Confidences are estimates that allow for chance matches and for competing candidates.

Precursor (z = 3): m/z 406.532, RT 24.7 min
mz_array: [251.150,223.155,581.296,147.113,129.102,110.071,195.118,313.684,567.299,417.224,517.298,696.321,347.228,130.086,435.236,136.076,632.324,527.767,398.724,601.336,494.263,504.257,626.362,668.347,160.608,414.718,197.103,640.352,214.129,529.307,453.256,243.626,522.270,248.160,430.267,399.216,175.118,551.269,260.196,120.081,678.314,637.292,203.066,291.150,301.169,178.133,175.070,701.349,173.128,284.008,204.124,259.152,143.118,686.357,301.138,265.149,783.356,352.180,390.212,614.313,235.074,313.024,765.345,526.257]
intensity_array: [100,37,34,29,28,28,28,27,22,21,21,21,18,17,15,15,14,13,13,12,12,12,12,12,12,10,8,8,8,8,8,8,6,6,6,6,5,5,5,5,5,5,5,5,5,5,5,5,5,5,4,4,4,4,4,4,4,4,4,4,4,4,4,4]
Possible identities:
* HLPSSDSM[Oxidation]SLK (almost certain, 99%)
Formula: C50H84N14O19S; Theoretical neutral mass: 1216.5758 Da; Intensity explained: 60%; Cleavages seen: 8 of 10; Source protein: Signal recognition particle subunit SRP72 (SRP72, O76094); Location: 505-515; Species: Homo sapiens
What each peak is:
251.150 b2
223.155 a2
581.296 y5
147.113 y1
129.102 y1-H2O
110.071 imm(H)
417.224 b4-H2O
517.298 y5-CH4SO
696.321 y6
347.228 y3
130.086 y1-NH3
435.236 b4
632.324 y6-CH4SO
494.263 y4
504.257 b5-H2O
522.270 b5
430.267 y4-CH4SO
260.196 y2
678.314 y6-H2O
637.292 b6
203.066 int. SD
291.150 y5^2
175.070 int. SS
259.152 y5-CH4SO^2
783.356 y7
235.074 int. SM[Oxidation]
765.345 y7-H2O

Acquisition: This sample is of Homo sapiens origin. The peptides result from digestion with trypsin. Fragment ions were generated by HCD.